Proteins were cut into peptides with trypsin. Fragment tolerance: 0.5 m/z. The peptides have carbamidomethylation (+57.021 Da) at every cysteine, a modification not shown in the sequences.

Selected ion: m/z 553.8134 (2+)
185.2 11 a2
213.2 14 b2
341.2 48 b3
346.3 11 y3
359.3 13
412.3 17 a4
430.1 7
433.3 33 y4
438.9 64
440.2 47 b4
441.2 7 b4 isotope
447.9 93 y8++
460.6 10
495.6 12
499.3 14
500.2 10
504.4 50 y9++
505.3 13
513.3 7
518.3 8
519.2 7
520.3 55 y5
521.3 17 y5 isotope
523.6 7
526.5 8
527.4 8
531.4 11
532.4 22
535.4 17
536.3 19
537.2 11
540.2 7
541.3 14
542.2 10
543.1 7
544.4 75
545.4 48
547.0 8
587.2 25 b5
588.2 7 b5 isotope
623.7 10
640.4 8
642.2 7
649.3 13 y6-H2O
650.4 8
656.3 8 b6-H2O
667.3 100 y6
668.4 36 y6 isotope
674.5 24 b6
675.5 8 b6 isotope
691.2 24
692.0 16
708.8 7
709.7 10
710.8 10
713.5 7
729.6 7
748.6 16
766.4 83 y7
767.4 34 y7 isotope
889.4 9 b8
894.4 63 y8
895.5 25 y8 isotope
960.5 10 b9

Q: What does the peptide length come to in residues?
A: Its length is 10 residues.

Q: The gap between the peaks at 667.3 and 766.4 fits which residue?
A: The two peaks differ by 99.1; this matches valine (V), residue mass 99.1.

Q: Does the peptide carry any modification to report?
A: None to report.

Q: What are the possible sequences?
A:
1. VLQVFSSQAK 99%